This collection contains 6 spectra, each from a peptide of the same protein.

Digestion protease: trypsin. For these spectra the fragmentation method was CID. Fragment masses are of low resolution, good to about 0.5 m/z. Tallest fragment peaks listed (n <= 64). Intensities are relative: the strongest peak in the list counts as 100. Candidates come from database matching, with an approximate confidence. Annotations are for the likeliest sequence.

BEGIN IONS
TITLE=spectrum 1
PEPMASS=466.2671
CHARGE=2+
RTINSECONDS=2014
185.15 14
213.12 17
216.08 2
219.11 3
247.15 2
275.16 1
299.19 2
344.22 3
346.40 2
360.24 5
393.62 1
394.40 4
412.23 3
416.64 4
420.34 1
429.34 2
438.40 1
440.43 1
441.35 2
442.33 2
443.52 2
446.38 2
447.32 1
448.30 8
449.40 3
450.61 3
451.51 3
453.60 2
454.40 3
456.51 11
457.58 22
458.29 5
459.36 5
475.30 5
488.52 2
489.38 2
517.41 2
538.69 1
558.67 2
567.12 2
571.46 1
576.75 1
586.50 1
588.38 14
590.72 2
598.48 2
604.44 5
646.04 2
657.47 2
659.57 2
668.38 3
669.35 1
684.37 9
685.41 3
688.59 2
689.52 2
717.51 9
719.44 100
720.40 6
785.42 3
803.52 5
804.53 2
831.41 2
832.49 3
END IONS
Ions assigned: y5 475.30; y6 588.38; y7 719.44; y7^2 360.24; y8 832.49; b2 213.12; b3 344.22; b8 785.42; y5-NH3 458.29; a2 185.15; a4 429.34; precursor-H2O^2 457.58; y7 13C 720.40
Top hit: VIMIEAGAK
Conf.: 0.99
Runners-up: nothing close

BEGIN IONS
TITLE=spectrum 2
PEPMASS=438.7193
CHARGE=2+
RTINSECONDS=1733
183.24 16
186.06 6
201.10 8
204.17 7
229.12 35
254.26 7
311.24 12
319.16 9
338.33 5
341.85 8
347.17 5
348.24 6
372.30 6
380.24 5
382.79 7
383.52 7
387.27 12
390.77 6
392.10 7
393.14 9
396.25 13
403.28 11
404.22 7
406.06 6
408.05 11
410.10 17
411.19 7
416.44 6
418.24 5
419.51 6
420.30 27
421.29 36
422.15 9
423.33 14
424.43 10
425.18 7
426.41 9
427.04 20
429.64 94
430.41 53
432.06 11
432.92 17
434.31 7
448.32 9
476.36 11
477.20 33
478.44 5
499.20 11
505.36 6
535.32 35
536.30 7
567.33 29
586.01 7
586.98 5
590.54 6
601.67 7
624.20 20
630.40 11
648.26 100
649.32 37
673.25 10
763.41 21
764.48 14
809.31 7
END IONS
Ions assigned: y2 204.17; y3 319.16; y4 434.31; y5 535.32; y6 648.26; y7 763.41; b2 229.12; b6 673.25; y2-H2O 186.06; y6-H2O 630.40; a2 201.10; precursor-H2O^2 429.64; y5 13C 536.30; y6 13C 649.32
Top hit: IDITDDGK
Conf.: 0.99
Runners-up: nothing close

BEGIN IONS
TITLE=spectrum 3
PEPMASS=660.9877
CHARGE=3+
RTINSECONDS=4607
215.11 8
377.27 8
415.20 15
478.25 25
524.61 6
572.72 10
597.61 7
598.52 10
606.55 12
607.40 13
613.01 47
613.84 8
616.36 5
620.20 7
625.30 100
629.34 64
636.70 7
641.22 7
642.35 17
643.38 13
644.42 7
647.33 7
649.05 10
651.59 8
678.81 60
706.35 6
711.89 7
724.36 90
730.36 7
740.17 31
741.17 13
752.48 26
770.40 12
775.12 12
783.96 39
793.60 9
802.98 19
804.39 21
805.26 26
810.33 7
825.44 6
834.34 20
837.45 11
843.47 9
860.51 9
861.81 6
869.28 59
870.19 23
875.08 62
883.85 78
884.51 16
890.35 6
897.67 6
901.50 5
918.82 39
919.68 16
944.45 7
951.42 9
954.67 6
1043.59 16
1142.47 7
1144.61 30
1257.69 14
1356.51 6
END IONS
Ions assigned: y3 377.27; y4 478.25; y5 625.30; y6 724.36; y7 837.45; y8 951.42; y10^2 606.55; y13^2 783.96; y14^2 834.34; y15^2 883.85; b2 215.11; b4 415.20; b6 641.22; b7 770.40; b8 901.50; b10 1144.61; b10^2 572.72; b11 1257.69; b11^2 629.34; b12^2 678.81; b14^2 802.98; b15^2 860.51; y6-H2O 706.35; y14-H2O^2 825.44; y15-H2O^2 875.08; b13^2 or b7-H2O 752.48
Top hit: TIVTPEEMENLVFTDDK
Conf.: 0.99
Runners-up: nothing close

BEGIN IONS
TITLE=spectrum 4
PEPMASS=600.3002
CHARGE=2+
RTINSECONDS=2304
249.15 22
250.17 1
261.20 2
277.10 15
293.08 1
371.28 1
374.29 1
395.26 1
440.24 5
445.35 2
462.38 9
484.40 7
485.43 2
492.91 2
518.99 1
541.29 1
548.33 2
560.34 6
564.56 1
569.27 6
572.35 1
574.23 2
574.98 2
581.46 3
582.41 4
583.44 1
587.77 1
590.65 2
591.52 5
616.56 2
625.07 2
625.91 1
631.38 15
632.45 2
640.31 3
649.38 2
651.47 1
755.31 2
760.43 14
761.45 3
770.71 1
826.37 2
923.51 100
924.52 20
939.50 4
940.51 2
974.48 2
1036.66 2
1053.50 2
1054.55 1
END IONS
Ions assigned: y2 261.20; y3 374.29; y4 445.35; y5 560.34; y6 631.38; y7 760.43; y8 923.51; y8^2 462.38; b2 277.10; b3 440.24; b4 569.27; b5 640.31; b6 755.31; b7 826.37; b8 939.50; a2 249.15; precursor-H2O^2 591.52; y6 13C 632.45; y7 13C 761.45; y8 13C 924.52; b8 13C 940.51
Top hit: YIYEADAINK
Conf.: 0.99
Runners-up: nothing close

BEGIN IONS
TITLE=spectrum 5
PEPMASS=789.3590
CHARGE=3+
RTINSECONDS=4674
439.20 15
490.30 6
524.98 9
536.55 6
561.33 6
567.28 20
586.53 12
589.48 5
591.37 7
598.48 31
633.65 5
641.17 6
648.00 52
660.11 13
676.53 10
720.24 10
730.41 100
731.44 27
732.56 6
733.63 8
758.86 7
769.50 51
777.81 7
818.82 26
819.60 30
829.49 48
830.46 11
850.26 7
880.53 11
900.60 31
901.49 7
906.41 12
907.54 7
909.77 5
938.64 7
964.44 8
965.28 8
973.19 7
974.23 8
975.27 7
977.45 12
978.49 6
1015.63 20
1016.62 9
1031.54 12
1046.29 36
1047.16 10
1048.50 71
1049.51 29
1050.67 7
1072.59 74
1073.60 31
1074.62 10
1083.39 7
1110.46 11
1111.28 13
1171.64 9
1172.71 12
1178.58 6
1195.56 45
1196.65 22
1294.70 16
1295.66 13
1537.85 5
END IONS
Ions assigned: y3 439.20; y4 567.28; y5 730.41; y6 829.49; y8 1015.63; y9 1072.59; y10 1171.64; y10^2 586.53; y11^2 660.11; b5 591.37; b6 720.24; b7 906.41; b8 977.45; b9 1048.50; b9^2 524.98; b10 1195.56; b10^2 598.48; b11 1294.70; b11^2 648.00; b12^2 676.53; b14 1537.85; b14^2 769.50; b15^2 818.82; b17^2 964.44; b18^2 1046.29; b9-NH3 1031.54; b10-NH3 1178.58; b10-H2O^2 589.48; y7 or b16^2 900.60; b19^2 or y19^2 1110.46; y5 13C 731.44; y6 13C 830.46; b7 13C 907.54; b8 13C 978.49; y8 13C 1016.62; b9 13C 1049.51; y9 13C 1073.60; b10 13C 1196.65; b11 13C 1295.66
Top hit: FAENEEWAAFVGDAVYQYEK
Conf.: 0.99
Runners-up: nothing close

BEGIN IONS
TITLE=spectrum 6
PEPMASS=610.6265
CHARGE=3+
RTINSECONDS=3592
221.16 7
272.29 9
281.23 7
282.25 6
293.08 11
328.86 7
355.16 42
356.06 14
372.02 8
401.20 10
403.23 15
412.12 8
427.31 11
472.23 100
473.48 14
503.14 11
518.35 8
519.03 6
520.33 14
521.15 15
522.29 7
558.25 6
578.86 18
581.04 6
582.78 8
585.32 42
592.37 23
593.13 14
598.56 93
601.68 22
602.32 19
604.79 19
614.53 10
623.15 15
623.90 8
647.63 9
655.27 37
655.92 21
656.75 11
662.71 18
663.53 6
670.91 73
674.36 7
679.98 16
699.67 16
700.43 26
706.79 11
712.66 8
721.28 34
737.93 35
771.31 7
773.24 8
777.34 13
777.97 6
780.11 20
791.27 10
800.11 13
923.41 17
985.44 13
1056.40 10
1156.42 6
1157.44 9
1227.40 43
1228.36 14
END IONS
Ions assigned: y2 272.29; y3 401.20; y4 472.23; y5 585.32; y5^2 293.08; y6^2 328.86; y7 771.31; y9^2 520.33; y11^2 598.56; y12^2 655.27; y13^2 721.28; y14^2 777.34; b4 521.15; b7 791.27; b11^2 623.15; b12^2 679.98; b14^2 780.11; b4-H2O 503.14; b6-H2O 674.36; b7-H2O 773.24; b10-H2O 1156.42; b10-H2O^2 578.86; b12-H2O^2 670.91; precursor-H2O^3 604.79
Top hit: EFIMNGVMHDAIAEPR
Conf.: 0.99
Runners-up: nothing close

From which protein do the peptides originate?
Polyribonucleotide nucleotidyltransferase (pnp, A0A1M6CEG3, Butyrivibrio fibrisolvens).

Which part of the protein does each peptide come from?
VIMIEAGAK (184-192), YIYEADAINK (202-211), TIVTPEEMENLVFTDDK (246-262), FAENEEWAAFVGDAVYQYEK (282-301), EFIMNGVMHDAIAEPR (533-548), IDITDDGK (590-597).

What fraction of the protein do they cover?
11% (80 of 698 residues).